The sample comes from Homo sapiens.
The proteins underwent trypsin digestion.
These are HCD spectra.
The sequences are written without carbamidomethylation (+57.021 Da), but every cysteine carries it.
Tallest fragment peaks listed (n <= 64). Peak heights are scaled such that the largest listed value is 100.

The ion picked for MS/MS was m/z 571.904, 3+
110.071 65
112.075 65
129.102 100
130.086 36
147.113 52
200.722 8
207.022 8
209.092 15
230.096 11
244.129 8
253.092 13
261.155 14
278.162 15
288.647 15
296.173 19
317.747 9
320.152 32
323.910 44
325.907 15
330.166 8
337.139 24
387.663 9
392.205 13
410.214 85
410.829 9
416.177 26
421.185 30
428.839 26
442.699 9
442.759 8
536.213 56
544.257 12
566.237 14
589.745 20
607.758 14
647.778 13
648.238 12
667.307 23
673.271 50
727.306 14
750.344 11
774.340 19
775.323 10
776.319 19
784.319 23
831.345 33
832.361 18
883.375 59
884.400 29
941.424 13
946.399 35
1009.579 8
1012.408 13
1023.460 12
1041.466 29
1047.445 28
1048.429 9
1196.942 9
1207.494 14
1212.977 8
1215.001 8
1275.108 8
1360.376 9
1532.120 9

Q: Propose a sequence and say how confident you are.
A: (ac)-PRNPCTDGTHDCNK
Certainty: very high, 99%
Next best: none

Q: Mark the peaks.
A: {"110.071": "imm H", "112.075": "a1", "129.102": "y1-H2O", "130.086": "y1-NH3", "147.113": "y1", "244.129": "y2-NH3", "253.092": "int. HD", "261.155": "y2", "278.162": "b2-H2O", "296.173": "b2", "337.139": "y5^2+", "387.663": "y6^2+", "392.205": "b3-H2O", "410.214": "b3", "416.177": "y7^2+", "421.185": "y3", "536.213": "y4", "566.237": "precursor-NH3^3+", "589.745": "b10^2+", "667.307": "b5", "673.271": "y5", "750.344": "b6-H2O", "784.319": "b13^2+", "831.345": "y7", "883.375": "b7"}